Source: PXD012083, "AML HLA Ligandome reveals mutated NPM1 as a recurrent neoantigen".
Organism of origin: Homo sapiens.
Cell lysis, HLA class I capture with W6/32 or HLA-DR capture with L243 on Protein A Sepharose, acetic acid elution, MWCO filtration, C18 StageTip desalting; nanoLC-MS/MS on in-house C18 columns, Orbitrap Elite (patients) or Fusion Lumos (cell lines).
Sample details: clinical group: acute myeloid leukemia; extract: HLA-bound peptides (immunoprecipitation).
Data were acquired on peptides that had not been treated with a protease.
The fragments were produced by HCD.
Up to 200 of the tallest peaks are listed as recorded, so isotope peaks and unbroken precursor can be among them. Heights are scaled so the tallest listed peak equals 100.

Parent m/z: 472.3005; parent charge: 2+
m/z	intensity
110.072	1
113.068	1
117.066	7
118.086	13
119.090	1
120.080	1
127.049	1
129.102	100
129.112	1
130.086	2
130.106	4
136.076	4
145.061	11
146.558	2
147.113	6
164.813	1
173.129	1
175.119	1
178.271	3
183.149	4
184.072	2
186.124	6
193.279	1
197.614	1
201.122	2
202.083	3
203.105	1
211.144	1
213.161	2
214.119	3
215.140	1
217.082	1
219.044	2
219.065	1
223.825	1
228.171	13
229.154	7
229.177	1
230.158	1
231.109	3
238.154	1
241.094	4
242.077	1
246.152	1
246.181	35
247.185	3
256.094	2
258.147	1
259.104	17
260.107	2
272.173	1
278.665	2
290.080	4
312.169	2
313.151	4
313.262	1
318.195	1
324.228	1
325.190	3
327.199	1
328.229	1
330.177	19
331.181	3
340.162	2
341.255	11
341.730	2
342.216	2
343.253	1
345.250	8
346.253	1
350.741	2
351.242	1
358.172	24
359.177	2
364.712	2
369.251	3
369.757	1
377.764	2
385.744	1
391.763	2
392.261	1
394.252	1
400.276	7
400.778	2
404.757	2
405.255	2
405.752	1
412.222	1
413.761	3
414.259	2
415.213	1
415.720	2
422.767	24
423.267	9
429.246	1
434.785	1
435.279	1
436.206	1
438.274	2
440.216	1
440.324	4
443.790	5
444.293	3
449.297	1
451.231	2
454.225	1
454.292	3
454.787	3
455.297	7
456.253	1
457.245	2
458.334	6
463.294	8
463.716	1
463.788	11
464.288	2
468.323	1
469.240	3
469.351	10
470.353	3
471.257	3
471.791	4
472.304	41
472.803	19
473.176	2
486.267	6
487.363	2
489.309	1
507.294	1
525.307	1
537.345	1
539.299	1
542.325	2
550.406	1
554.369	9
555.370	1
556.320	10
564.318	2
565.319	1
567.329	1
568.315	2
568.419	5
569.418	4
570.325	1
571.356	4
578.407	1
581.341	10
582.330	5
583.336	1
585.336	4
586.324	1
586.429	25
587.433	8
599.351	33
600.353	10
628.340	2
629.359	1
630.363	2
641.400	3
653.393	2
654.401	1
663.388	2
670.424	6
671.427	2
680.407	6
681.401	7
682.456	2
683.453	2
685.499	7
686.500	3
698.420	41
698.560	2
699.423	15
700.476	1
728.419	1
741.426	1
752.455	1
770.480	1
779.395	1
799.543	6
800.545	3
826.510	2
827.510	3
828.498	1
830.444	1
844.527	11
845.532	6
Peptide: GSNVKIVKV, 99%
Modified residues: none; Molecular formula: C42H78N12O12; Theoretical neutral mass: 942.5862 Da; Mass error: +0.2 ppm; Intensity explained: 61%; Protein: ATP synthase F(1) complex subunit epsilon, mitochondrial (ATP5F1E, P56381); Residues whose order the peaks leave open: none
Assignments: [(472.304, "precursor 2+"), (698.420, "b7"), (246.181, "y2"), (599.351, "b6"), (586.429, "y5"), (358.172, "b4"), (472.803, "precursor 2+ isotope"), (330.177, "a4"), (259.104, "b3"), (699.423, "b7 isotope"), (118.086, "y1"), (228.171, "y2-H2O"), (463.788, "precursor-NH3 2+"), (341.255, "internal VKI"), (145.061, "b2"), (469.351, "internal KIVK"), (600.353, "b6 isotope"), (581.341, "b6-H2O"), (463.294, "precursor-H2O 2+"), (345.250, "y3"), (587.433, "y5 isotope"), (685.499, "y6"), (400.276, "y7 2+"), (229.154, "y2-NH3"), (455.297, "internal NVKI"), (117.066, "a2"), (486.267, "b5"), (799.543, "y7"), (670.424, "a7"), (458.334, "y4"), (680.407, "b7-H2O"), (186.124, "internal NV-CO"), (443.790, "y8 2+"), (582.330, "b6-NH3"), (241.094, "b3-H2O"), (571.356, "a6"), (440.324, "y4-H2O"), (470.353, "internal KIVK isotope"), (231.109, "a3"), (686.500, "y6 isotope"), (247.185, "y2 isotope"), (800.545, "y7 isotope"), (202.083, "internal SN"), (444.293, "y8 2+ isotope"), (331.181, "a4 isotope"), (413.761, "b8 2+"), (469.240, "b5-NH3"), (214.119, "internal NV"), (391.763, "y7-NH3 2+"), (405.255, "b8-H2O 2+ isotope"), (826.510, "b8"), (404.757, "b8-H2O 2+"), (340.162, "b4-H2O"), (359.177, "b4 isotope"), (400.778, "y7 2+ isotope"), (671.427, "a7 isotope"), (184.072, "internal SN-H2O"), (260.107, "b3 isotope"), (464.288, "precursor-NH3 2+ isotope"), (414.259, "b8 2+ isotope"), (213.161, "internal IV"), (342.216, "internal NVK"), (346.253, "y3 isotope"), (435.279, "y8-NH3 2+"), (405.752, "b8-H2O 2+ 2nd isotope"), (429.246, "internal SNVK"), (392.261, "y7-NH3 2+ isotope"), (119.090, "y1 isotope"), (230.158, "y2-NH3 isotope"), (127.049, "b2-H2O"), (242.077, "b3-NH3"), (434.785, "y8-H2O 2+"), (583.336, "b6-NH3 isotope"), (229.177, "y2-H2O isotope"), (343.253, "y6 2+")]